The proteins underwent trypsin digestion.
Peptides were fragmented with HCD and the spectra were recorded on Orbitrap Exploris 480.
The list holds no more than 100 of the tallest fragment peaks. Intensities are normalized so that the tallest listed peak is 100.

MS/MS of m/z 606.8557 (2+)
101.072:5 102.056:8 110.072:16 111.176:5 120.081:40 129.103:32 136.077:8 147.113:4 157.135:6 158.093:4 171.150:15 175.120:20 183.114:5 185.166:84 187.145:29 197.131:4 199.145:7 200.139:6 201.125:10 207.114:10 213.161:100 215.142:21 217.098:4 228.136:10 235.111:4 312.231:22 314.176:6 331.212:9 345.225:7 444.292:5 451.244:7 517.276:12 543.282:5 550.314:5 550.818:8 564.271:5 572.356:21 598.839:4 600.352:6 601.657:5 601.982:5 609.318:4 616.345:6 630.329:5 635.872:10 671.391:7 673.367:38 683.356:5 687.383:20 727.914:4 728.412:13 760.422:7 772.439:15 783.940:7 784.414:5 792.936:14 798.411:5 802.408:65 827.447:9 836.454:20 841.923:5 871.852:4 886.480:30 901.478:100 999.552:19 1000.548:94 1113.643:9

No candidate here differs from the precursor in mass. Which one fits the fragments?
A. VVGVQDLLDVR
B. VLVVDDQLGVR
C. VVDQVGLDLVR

Answer: B

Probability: 99%
Peak labels:
imm(Q)	101.072
y1-NH3+	158.093
VV-CO internal	171.150
y1+	175.120
a2+	185.166
VV internal	199.145
b2+	213.161
b3+	312.231
y3+	331.212
y4+	444.292
y8++	451.244
y5+	572.356
y6+	687.383
y7+	802.408
y8+	901.478
y9+	1000.548
y10+	1113.643
Likely interfering peptide: TIINVGVGDAVR, charge 2, m/z 607.35; its peaks: b2+ 215.142, y3+ 345.225, y5+ 517.276, y6+ 616.345, y7+ 673.367, y8+ 772.439, y9+ 886.480